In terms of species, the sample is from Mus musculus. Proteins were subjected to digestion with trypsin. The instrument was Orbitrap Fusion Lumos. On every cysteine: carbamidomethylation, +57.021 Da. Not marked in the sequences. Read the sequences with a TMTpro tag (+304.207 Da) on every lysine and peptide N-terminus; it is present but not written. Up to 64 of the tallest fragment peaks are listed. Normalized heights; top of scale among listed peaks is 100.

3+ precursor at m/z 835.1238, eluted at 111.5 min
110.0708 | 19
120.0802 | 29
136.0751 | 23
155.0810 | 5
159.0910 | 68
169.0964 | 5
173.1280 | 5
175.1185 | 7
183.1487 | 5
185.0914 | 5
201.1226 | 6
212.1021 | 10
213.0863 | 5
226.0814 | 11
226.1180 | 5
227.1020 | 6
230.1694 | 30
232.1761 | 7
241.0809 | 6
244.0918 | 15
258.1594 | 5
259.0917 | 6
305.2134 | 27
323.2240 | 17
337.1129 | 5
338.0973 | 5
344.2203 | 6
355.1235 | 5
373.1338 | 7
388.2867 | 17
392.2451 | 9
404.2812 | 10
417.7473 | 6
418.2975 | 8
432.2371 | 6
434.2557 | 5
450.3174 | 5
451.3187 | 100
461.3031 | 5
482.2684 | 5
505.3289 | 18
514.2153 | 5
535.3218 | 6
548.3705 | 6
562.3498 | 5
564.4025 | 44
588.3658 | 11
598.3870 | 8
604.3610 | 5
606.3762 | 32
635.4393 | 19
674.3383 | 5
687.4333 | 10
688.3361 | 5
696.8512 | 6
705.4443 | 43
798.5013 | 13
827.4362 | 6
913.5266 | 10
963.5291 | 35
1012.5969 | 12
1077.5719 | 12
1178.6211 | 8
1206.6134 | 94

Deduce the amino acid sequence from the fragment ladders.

Taking the precursor at m/z 835.1238 with its charge of 3+, we get a neutral mass of 2502.350 Da.

With water plus a proton (19.018) as the starting point, the y ladder from the C-terminus reads:
y1 451.3187: +432.3009 = K(+304.21)
y2 564.4025: +113.0838 = L/I
y3 635.4393: +71.0368 = A
y4 798.5013: +163.0620 = Y
y5 913.5266: +115.0253 = D
y6 1012.5969: +99.0703 = V
Last y ion to whole peptide (MH+): 1490.76 = a gap, left open

Beginning at a proton (1.007), read the b ions from the N-terminus:
b1 392.2451: +391.2378 = S with the terminal +304.21
b2 505.3289: +113.0838 = L/I
b3 606.3762: +101.0473 = T
b4 705.4443: +99.0681 = V
b6 963.5291: +258.0848 = a gap consistent with E + E
b7 1077.5719: +114.0428 = N
b8 1206.6134: +129.0415 = E

Joining the ladders at b 1206.6134 and y 1012.5969: 285.15 = a mass that would fit E + R, or V + W

Result: SLTV(258.0848 Da)NE(285.15 Da)VDYALK, incomplete where a mass is shown. Read L as L or I.

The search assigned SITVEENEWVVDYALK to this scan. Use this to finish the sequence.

Gap 258.0848 -> EE (258.085)
Gap 285.15 -> WV (285.148)
Peptide mass: 2502.350 Da (calculated).

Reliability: 99%
Peak identities: immonium Y 136.0751, immonium W 159.0910, int(TV-28) 173.1280, int(TV) 201.1226, int(EN-18) 226.0814, int(EE-18) 241.0809, int(EN) 244.0918, int(EE) 259.0917, tag ion 305.2134, int(EEN-18) 355.1235, int(EEN) 373.1338, b1 392.2451, y1 451.3187, b2 505.3289, y2 564.4025, b3-18 588.3658, b3 606.3762, y3 635.4393, b4-18 687.4333, b4 705.4443, y4 798.5013, y5 913.5266, b6 963.5291, y6 1012.5969, b7 1077.5719, a8 1178.6211, b8 1206.6134